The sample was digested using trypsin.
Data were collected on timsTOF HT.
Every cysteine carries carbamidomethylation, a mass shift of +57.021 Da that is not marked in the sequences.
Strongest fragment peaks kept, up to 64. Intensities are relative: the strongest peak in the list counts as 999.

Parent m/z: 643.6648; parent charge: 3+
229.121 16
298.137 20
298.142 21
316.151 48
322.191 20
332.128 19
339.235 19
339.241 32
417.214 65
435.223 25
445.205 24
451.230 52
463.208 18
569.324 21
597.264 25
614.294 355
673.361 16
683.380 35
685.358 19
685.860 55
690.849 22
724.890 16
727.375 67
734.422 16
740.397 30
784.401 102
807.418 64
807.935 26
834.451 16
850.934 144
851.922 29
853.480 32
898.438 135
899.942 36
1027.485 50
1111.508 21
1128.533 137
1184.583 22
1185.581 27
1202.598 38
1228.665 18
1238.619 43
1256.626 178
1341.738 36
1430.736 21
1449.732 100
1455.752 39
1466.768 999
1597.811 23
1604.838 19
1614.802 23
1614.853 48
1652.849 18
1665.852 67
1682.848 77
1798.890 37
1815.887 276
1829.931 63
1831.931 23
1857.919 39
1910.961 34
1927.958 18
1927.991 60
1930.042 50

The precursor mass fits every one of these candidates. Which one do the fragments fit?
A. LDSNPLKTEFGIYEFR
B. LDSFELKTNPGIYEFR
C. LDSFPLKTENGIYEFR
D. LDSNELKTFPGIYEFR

Candidate C, LDSFPLKTENGIYEFR. Ion types: b and y; matched: 11 for A, 12 for B, 18 for C and 11 for D.

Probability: 99%
Assignments: 229.121: b2 | 298.142: b3-H2O | 316.151: b3 | 322.191: y2 | 339.241: internal PLK | 445.205: b4-H2O | 451.230: y3 | 597.264: y4-NH3 | 614.294: y4 | 673.361: b6 | 685.358: y11^2 | 724.890: y12-H2O^2 | 727.375: y5 | 784.401: y6 | 807.418: y13^2 | 850.934: y14^2 | 898.438: y7 | 899.942: y15-NH3^2 | 1027.485: y8 | 1111.508: y9-NH3 | 1128.533: y9 | 1184.583: b11-H2O | 1185.581: b11-NH3 | 1202.598: b11 | 1238.619: y10-H2O | 1256.626: y10 | 1449.732: y12-NH3 | 1466.768: y12 | 1682.848: y14-H2O | 1798.890: y15-NH3 | 1815.887: y15